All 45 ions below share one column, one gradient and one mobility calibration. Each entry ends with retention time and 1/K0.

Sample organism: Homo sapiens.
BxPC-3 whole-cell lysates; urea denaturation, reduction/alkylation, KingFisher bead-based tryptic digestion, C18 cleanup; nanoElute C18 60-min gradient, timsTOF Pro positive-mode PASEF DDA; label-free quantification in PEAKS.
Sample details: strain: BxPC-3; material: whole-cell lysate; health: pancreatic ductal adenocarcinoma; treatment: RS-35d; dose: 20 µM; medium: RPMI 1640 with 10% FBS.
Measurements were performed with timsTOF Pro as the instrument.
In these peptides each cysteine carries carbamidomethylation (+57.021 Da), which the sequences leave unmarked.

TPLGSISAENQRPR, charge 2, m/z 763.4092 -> 1/K0 1.064, RT 20.4 min
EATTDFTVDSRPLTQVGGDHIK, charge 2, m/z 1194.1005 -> 1/K0 1.261, RT 31.3 min
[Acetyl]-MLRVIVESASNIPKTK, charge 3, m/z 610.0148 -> 1/K0 0.926, RT 46.9 min
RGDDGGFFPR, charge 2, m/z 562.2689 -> 1/K0 0.885, RT 23.1 min
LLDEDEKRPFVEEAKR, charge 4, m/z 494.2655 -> 1/K0 0.817, RT 21.5 min
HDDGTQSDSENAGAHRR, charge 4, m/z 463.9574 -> 1/K0 0.749, RT 7.2 min
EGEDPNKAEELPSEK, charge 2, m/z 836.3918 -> 1/K0 1.038, RT 18.1 min
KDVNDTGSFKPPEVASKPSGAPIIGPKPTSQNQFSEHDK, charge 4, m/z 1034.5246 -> 1/K0 1.171, RT 27.2 min
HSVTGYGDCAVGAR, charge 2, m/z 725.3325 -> 1/K0 0.970, RT 17.2 min
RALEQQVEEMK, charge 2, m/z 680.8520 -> 1/K0 0.977, RT 20.4 min
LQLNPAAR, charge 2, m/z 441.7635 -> 1/K0 0.801, RT 11.3 min
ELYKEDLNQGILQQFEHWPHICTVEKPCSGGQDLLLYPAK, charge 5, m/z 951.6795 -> 1/K0 1.128, RT 48.1 min
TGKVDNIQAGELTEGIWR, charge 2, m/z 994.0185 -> 1/K0 1.143, RT 36.7 min
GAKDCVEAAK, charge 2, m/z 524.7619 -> 1/K0 0.851, RT 7.6 min
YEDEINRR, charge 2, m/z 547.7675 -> 1/K0 0.858, RT 14.2 min
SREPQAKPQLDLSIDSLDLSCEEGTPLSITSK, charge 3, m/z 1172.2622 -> 1/K0 1.094, RT 44.4 min
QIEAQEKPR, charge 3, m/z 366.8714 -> 1/K0 0.734, RT 7.9 min
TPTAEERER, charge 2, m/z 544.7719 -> 1/K0 0.868, RT 9.8 min
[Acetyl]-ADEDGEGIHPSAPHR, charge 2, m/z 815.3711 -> 1/K0 1.044, RT 19.1 min
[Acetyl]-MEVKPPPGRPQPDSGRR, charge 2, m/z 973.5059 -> 1/K0 1.118, RT 19.0 min
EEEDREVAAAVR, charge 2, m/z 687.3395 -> 1/K0 0.948, RT 17.8 min
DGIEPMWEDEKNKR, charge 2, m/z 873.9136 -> 1/K0 1.084, RT 24.4 min
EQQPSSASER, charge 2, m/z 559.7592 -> 1/K0 0.858, RT 10.1 min
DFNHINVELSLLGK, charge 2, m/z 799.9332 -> 1/K0 1.082, RT 44.6 min
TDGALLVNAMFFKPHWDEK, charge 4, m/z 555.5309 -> 1/K0 0.874, RT 45.1 min
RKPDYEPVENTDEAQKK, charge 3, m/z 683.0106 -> 1/K0 0.918, RT 13.2 min
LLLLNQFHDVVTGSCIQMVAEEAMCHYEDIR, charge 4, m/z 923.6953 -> 1/K0 1.137, RT 57.7 min
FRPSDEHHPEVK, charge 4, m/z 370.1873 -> 1/K0 0.715, RT 12.4 min
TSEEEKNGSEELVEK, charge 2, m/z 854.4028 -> 1/K0 1.077, RT 15.3 min
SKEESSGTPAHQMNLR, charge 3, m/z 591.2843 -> 1/K0 0.823, RT 13.9 min
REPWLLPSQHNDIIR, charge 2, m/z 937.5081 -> 1/K0 1.131, RT 32.4 min
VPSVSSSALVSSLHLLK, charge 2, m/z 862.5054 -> 1/K0 1.231, RT 43.0 min
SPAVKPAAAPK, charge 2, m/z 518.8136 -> 1/K0 0.854, RT 12.0 min
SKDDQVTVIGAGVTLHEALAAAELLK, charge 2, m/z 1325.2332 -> 1/K0 1.350, RT 52.3 min
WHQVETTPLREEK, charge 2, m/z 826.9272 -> 1/K0 1.116, RT 18.6 min
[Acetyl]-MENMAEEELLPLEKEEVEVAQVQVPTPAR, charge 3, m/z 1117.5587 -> 1/K0 1.260, RT 57.5 min
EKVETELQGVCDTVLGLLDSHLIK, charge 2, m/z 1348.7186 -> 1/K0 1.375, RT 58.5 min
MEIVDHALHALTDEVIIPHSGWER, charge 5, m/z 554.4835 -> 1/K0 0.897, RT 47.9 min
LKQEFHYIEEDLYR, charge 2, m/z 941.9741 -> 1/K0 1.146, RT 32.4 min
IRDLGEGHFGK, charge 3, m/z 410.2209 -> 1/K0 0.753, RT 17.0 min
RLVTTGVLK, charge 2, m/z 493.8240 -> 1/K0 0.848, RT 19.8 min
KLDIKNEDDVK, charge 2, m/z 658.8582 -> 1/K0 0.951, RT 15.0 min
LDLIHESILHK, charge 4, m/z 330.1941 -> 1/K0 0.727, RT 31.3 min
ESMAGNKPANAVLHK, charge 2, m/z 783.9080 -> 1/K0 1.032, RT 15.3 min
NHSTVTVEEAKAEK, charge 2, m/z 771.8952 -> 1/K0 1.067, RT 12.1 min